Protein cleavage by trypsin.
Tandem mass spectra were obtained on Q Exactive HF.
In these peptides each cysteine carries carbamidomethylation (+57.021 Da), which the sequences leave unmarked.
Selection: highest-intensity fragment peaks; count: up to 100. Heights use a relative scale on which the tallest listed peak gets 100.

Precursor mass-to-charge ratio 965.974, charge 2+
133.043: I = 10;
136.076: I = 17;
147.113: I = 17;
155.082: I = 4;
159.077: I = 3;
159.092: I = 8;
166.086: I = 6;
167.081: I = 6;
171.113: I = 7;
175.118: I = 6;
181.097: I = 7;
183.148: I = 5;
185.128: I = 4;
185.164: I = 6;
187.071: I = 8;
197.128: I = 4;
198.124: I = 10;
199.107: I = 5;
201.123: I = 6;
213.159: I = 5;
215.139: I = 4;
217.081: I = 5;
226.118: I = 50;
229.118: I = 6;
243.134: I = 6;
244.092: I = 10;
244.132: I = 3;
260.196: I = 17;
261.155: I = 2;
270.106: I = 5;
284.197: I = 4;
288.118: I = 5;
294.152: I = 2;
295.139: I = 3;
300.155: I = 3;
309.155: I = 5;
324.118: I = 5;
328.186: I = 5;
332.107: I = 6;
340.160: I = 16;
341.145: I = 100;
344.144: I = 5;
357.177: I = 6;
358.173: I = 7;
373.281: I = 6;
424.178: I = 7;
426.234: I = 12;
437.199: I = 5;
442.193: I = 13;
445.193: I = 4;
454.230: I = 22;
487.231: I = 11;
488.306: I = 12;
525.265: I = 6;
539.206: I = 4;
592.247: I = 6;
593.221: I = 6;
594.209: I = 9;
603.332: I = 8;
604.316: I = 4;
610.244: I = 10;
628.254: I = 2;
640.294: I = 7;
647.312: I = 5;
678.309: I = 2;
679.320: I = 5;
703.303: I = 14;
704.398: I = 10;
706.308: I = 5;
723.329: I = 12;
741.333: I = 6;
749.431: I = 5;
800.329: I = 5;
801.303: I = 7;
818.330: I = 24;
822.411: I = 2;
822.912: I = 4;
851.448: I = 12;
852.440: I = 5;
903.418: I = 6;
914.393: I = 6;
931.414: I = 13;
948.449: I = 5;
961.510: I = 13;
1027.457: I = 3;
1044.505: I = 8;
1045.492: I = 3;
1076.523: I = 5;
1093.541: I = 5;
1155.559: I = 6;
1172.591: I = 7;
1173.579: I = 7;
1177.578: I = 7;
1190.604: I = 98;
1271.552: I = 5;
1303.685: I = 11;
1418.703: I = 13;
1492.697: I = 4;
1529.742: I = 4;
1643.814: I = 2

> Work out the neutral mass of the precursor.
It comes to 1929.933 Da, via (m/z − 1.00728) × 2.

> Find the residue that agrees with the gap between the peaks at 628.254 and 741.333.
A gap of 113.079 fits leucine or isoleucine (L/I), residue mass 113.084.

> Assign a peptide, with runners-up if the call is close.
  ADTPQDLPQNFTDDIIK 99%

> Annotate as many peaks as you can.
int. PQD at 341.145, y10 at 1190.604, int. PQDL at 454.230, y1 at 147.113, y2 at 260.196, int. PQN at 340.160, int. PQNFTD at 703.303, y12 at 1418.703, int. DTPQ at 442.193, y4 at 488.306, b7-H2O at 723.329, y7 at 851.448, y11 at 1303.685, int. PQNF at 487.231, b6-H2O at 610.244, b2 at 187.071, y5 at 603.332, y10-NH3 at 1173.579, y10-H2O at 1172.591, int. TDD at 332.107, int. QDL at 357.177, b7 at 741.333, y3 at 373.281, y9-NH3 at 1076.523, b3 at 288.118, y9 at 1093.541, b9-H2O at 948.449, int. DDI at 344.144, b3-H2O at 270.106, y14++ iso1 at 822.912, int. TDDI at 445.193, y13-NH3 at 1529.742, a2 at 159.077, y14 at 1643.814, b6 at 628.254, y14++ at 822.411

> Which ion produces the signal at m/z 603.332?
It is y5 at m/z 603.332: the last 5 residues (DDIIK), charge 1+.